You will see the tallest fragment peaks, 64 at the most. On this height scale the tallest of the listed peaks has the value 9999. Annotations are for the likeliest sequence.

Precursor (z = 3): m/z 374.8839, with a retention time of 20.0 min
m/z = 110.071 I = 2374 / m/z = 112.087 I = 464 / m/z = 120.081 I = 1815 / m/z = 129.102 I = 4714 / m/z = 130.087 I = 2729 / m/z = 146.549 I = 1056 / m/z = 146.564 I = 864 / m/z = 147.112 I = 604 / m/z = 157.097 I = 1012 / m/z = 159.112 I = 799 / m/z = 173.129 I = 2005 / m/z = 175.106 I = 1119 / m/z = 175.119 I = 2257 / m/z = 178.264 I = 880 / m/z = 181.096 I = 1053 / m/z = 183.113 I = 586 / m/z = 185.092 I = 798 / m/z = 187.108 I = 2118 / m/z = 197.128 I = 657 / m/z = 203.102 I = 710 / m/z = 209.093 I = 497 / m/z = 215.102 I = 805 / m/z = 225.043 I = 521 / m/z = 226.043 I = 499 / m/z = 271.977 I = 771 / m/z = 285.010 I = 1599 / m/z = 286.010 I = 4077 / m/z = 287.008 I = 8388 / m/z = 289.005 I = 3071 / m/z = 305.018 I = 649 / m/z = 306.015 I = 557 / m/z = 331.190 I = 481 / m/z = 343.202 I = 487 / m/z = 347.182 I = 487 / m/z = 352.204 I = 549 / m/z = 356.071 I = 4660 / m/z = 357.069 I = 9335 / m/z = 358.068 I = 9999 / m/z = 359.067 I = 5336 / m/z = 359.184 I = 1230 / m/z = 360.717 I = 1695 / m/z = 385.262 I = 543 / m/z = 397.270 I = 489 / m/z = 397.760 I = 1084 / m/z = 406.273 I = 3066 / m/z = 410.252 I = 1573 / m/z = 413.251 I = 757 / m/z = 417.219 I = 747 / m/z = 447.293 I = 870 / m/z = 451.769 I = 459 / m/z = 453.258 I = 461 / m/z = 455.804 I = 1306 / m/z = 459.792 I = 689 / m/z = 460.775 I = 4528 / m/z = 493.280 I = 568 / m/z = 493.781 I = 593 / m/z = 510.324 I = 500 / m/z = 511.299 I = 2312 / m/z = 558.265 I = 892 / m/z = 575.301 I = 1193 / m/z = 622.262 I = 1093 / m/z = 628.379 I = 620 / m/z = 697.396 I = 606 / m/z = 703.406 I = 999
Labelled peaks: {"175.119": "y1 +R", "360.717": "y5++", "410.252": "y6++ +V", "460.775": "y7++ +T", "511.299": "y8++ +T", "203.102": "b2 +TT", "575.301": "y4-NH3", "703.406": "y5-NH3", "352.204": "y5-NH3++", "451.769": "y7-H2O++", "185.092": "b2-H2O", "175.106": "a2", "112.087": "R-NH3 immonium", "120.081": "F immonium"}
Proposed sequence: TTTVKFNRR (almost certain)
PTMs: none | Formula: C48H83N17O14 | Bonds covered: 5 of 8 | From protein: Programmed cell death protein 5 (PDCD5, O14737) | Species: Homo sapiens | Neutral mass: 1121.630 Da | Order taken from the database: K5-R8

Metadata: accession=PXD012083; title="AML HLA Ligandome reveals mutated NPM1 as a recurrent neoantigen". Material from Homo sapiens was analysed. Conditions of this sample: clinical group: acute myeloid leukemia; extract: HLA-bound peptides (immunoprecipitation). The peptides went into the measurement without being digested by a protease. Fragmentation: HCD.